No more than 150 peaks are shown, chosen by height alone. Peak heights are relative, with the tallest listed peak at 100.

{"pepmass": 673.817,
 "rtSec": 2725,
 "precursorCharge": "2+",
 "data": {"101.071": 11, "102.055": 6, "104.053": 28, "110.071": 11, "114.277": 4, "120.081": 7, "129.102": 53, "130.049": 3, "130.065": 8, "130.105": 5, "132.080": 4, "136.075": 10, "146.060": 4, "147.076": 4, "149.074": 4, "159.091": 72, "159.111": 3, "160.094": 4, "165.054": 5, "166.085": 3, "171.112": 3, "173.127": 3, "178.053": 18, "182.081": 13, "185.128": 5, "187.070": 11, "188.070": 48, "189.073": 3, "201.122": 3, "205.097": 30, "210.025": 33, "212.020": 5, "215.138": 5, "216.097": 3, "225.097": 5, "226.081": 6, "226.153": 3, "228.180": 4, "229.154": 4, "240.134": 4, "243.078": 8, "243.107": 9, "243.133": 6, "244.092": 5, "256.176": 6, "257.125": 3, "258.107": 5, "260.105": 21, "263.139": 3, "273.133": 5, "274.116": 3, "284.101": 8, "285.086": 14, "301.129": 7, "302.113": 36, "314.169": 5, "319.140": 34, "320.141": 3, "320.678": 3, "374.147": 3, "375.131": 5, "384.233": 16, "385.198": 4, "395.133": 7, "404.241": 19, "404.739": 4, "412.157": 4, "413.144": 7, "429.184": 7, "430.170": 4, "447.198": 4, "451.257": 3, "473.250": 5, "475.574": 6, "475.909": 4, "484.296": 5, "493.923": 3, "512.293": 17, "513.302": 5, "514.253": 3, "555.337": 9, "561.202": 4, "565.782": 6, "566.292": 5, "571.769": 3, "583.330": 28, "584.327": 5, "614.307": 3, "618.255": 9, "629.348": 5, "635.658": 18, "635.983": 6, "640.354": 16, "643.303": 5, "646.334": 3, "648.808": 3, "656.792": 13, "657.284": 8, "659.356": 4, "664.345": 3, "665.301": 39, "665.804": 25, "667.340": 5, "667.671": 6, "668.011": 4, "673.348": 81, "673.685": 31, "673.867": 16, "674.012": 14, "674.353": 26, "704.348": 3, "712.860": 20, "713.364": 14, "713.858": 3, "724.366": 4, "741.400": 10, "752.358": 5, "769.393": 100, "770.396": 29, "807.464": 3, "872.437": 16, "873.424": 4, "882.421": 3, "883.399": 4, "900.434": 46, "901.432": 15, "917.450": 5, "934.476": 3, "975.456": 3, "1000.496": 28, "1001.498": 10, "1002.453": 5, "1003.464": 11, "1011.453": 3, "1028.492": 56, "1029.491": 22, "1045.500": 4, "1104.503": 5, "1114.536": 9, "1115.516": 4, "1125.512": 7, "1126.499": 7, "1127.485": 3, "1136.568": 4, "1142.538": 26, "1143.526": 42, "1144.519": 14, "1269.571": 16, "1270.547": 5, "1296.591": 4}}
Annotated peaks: [(205.097, "y1"), (319.140, "y2"), (447.198, "y3"), (256.176, "b2"), (384.233, "b3"), (512.293, "b4"), (583.330, "b5"), (640.354, "b6"), (320.678, "b6 2+"), (769.393, "b7"), (385.198, "b7 2+"), (900.434, "b8"), (1028.492, "b9"), (1142.538, "b10"), (571.769, "b10 2+"), (301.129, "y2-H2O"), (302.113, "y2-NH3"), (429.184, "y3-H2O"), (430.170, "y3-NH3"), (882.421, "b8-H2O"), (883.399, "b8-NH3"), (1125.512, "b10-NH3"), (228.180, "a2"), (484.296, "a4"), (555.337, "a5"), (741.400, "a7"), (872.437, "a8"), (1000.496, "a9"), (1114.536, "a10"), (665.301, "prec-NH3 2+"), (187.070, "int GE"), (243.107, "int QN"), (257.125, "int QQ"), (258.107, "int AGE"), (260.105, "int MQ"), (374.147, "int MQN"), (101.071, "immonium Q"), (102.055, "immonium E"), (104.053, "immonium M"), (159.091, "immonium W"), (160.094, "immonium W 13C"), (320.141, "y2 13C"), (665.804, "prec-NH3 2+ 13C"), (770.396, "b7 13C"), (901.432, "b8 13C"), (1001.498, "a9 13C"), (1029.491, "b9 13C")]
Likeliest peptide: RVQQAGEMQNW (confidence 99%)
Mods: none
Calculated monoisotopic mass: 1345.6197 Da
Share of listed intensity explained: 49%
Bonds covered: 9 of 10
Species: Homo sapiens
Neutral mass: 1345.619 Da
Order not shown by the fragments: R1-V2

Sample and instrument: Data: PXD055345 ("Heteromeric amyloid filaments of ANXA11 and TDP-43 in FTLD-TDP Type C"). Organism(s): Homo sapiens. Recorded for this sample: material: prefrontal cortex, sarkosyl-insoluble filament extract; clinical group: FTLD-TDP type C; extract: sarkosyl-insoluble, chymotrypsin digest; fraction: 2. The proteins had been digested by chymotrypsin. The fragmentation method was HCD, and the measurements were made on Q Exactive Plus.